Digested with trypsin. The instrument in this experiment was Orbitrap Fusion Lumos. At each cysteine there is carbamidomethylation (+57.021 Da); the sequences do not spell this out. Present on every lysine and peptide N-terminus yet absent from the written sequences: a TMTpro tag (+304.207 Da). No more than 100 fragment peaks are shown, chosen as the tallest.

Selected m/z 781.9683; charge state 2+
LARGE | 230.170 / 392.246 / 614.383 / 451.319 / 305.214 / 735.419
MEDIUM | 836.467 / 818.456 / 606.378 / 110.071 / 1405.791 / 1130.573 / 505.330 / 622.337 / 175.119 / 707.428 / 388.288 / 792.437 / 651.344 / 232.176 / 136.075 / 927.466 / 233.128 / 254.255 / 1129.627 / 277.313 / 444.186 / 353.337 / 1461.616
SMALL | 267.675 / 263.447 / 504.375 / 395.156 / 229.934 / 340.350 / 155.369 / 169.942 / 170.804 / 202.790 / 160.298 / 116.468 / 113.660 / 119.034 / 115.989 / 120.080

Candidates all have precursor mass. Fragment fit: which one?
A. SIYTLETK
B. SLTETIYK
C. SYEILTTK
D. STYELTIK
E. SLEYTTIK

Selected: B, SLTETIYK.

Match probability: 99%
Interpreted peaks: 136.075 [immonium Y]; 305.214 [whole tag]; 392.246 [b1]; 451.319 [y1]; 505.330 [b2]; 606.378 [b3]; 614.383 [y2]; 707.428 [a4]; 735.419 [b4]; 818.456 [b5-18]; 836.467 [b5]